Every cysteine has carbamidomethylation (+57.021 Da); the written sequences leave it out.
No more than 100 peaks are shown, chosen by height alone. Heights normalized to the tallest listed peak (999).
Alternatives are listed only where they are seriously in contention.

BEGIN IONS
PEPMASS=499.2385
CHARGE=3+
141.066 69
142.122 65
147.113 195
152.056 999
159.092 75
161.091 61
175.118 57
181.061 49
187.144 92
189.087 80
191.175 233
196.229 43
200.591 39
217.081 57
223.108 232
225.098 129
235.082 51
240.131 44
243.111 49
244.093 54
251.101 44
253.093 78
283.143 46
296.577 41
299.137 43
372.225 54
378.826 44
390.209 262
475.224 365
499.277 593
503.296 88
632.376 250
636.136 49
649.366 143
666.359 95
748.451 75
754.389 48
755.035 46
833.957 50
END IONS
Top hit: DQGVETAEYISQR
Confidence: very likely, 90%
Mods: none
Molecular formula: C62H98N18O25
Precursor error: -0.9 ppm
Share of listed intensity explained: 11%
Bonds covered: 5 of 12
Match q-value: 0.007
Protein's organism: Caenorhabditis elegans
Observed mass: 1494.694 Da
Stretches of unproven order: D1-Q2, G3-E8, S11-Q12
Fragment annotation:
mz,ion
175.118,y(1)
390.209,y(3)
503.296,y(4)
666.359,y(5)
244.093,b(2)

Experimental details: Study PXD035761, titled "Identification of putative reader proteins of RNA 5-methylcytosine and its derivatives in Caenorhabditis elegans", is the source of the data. The sample derives from Caenorhabditis elegans. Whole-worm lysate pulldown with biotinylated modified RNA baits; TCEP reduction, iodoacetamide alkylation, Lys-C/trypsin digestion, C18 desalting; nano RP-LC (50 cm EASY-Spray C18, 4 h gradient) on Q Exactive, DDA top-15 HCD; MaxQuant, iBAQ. Sample conditions: material: whole worm lysate, RNA bait pulldown; time: gravid adult; medium: NGM plates with E. coli HB101. Enzymatic digestion was performed using trypsin. The mass spectrometer used for acquisition was Q Exactive. The peak lists were processed by MaxQuant, which moves fragments of known charge to their 1+ m/z.